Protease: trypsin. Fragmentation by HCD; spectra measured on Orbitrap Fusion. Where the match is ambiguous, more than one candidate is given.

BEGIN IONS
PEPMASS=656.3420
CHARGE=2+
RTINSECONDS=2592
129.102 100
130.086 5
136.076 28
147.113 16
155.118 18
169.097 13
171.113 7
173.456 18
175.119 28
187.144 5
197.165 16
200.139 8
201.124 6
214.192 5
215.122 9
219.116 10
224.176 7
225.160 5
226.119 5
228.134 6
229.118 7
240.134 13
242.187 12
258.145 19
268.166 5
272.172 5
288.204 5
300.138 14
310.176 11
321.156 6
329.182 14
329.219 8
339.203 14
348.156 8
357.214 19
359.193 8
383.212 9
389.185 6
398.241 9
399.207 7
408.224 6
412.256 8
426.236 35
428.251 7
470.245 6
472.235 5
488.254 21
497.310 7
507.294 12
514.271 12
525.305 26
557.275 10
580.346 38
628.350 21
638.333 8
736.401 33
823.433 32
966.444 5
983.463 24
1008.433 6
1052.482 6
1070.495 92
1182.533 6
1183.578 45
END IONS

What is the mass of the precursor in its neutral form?
Take the m/z, subtract 1.00728, multiply what remains by 2, and you get 1310.669 Da.

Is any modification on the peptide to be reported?
Yes, list carbamidomethylation on C4.

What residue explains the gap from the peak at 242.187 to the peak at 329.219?
The gap is 87.032, which matches serine (S), residue mass 87.032.

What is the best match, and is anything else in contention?
KLSC[Carbamidomethyl]SPTTVYR, high

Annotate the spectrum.
136.08 Imm-Y, 175.12 y1, 214.19 a2, 224.18 b2-H2O, 225.16 b2-NH3, 242.19 b2, 321.16 y2-NH3, 329.22 b3, 736.40 y6, 823.43 y7, 966.44 y8-NH3, 983.46 y8, 1052.48 y9-H2O, 1070.50 y9, 1183.58 y10

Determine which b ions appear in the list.
b2 and b3.

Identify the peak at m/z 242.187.
It is b2 at m/z 242.187: the first 2 residues (KL), charge 1+.

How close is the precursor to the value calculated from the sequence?
Taking 656.3399 as the calculated m/z, the error equals +3.2 ppm.